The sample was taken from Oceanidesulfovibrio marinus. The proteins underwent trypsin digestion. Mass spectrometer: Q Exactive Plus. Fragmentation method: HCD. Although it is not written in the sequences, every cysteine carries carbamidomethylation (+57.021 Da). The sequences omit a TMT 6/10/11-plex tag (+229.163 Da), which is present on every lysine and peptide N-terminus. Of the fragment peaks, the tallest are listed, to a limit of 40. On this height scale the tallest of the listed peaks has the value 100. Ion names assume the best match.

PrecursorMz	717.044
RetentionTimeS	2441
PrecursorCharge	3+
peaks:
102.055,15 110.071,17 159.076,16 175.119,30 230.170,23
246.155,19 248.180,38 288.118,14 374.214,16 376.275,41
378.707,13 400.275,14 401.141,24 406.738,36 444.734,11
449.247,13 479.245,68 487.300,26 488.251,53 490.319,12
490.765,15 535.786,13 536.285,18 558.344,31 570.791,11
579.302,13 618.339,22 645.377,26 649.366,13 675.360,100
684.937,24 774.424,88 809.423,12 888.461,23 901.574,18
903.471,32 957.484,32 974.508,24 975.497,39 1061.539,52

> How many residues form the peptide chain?
The peptide has 19 residues.

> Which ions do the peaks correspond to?
175.119 [y1]; 246.155 [y2]; 374.214 [y3]; 618.339 [y5]; 675.360 [y6]; 903.471 [y8]; 974.508 [y9]; 1061.539 [y10]; 400.275 [b2]; 558.344 [b4]; 645.377 [b5]; 774.424 [b6]; 888.461 [b7]; 975.497 [b8]; 479.245 [y9-NH3++]; 579.302 [y11-NH3++]; 957.484 [b8-H2O]; 159.076 [int(SA)]; 288.118 [int(ASE)]; 102.055 [imm. E]; 230.170 [cleaved tag]

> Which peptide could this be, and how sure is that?
1. AVSASENSLSAEVGMLQAR - 99%

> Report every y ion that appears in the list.
y1, y2, y3, y5, y6, y8, y9 and y10.

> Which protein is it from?
Methyl-accepting chemotaxis protein (E8L03_07410, A0ABX6NDT7), residues 40 to 58; the same sequence is also encoded elsewhere (other genes: 1).